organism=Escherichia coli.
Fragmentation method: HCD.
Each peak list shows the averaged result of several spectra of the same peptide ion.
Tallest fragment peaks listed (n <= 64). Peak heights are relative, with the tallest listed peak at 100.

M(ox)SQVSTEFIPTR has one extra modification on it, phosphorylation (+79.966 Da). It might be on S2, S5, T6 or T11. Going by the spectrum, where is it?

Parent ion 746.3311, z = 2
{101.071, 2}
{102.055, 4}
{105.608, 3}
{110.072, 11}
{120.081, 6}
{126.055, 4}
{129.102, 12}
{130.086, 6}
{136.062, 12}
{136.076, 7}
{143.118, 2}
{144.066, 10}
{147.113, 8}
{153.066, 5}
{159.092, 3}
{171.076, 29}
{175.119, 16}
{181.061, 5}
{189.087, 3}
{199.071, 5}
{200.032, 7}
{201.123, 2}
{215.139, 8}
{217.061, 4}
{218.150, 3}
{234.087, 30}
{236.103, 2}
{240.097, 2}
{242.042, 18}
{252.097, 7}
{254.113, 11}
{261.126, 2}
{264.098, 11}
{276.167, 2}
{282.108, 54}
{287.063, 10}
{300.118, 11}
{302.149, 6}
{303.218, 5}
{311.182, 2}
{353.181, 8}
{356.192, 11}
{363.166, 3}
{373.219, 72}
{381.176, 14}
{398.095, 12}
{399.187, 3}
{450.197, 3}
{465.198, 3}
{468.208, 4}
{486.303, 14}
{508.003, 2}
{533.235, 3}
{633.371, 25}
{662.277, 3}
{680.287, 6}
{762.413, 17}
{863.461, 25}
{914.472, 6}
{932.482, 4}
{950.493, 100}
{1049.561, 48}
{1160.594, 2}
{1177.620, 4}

The modification resides on S2; written in full, M(ox)S(ph)QVSTEFIPTR. S2 fits y8+ at 950.493, y9+ at 1049.561 and y10+ at 1177.620; the alternative, S5, fails to. It is S2, and not T6, that fits y7+ at 863.461, y8+ at 950.493 and y9+ at 1049.561. Modification at S2 explains y3+ at 373.219, y8+ at 950.493 and y9+ at 1049.561; modification at T11 does not.

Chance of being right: 99%
Fragment assignments: 101.071 imm. Q, 102.055 imm. E, 120.081 imm. F, 171.076 internal-ST-H2O, 175.119 y1+, 189.087 internal-ST, 217.061 b2-H3PO4+, 276.167 y2+, 356.192 y3-NH3+, 373.219 y3+, 465.198 internal-STEF, 486.303 y4+, 633.371 y5+, 762.413 y6+, 863.461 y7+, 932.482 y8-H2O+, 950.493 y8+, 1049.561 y9+, 1160.594 y10-NH3+, 1177.620 y10+